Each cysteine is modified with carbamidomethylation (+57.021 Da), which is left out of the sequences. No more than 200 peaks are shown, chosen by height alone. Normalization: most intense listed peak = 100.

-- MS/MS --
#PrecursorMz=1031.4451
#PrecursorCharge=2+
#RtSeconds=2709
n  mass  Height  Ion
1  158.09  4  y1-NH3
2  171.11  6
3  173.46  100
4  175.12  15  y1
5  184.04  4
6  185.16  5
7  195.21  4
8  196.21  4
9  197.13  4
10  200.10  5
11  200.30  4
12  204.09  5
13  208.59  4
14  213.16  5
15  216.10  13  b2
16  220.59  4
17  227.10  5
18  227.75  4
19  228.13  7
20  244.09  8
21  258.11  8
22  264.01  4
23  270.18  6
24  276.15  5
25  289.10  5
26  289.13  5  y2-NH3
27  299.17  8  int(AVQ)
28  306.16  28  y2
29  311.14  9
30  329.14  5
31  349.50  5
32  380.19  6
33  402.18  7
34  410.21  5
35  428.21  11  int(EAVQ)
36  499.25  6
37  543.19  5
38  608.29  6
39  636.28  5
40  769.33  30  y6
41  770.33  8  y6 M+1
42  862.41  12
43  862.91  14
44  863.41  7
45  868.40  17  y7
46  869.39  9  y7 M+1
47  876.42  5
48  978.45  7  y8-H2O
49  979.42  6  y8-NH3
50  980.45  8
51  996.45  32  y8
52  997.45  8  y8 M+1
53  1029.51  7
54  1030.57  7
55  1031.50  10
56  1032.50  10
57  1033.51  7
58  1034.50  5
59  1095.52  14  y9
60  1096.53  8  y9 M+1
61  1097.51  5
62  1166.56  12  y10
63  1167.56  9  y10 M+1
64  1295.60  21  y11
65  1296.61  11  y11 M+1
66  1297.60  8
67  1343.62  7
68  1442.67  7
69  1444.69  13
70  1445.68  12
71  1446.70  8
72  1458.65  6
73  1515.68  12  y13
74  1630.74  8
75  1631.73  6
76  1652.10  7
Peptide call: TNESDGYEAVQVGYQDMR (almost certain)
PTMs: none
Formula: C85H128N24O34S
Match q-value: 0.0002
Neutral mass: 2060.876 Da

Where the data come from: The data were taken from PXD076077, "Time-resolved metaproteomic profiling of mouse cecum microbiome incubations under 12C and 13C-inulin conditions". Digestion protease: trypsin. Acquired on Orbitrap Fusion with HCD.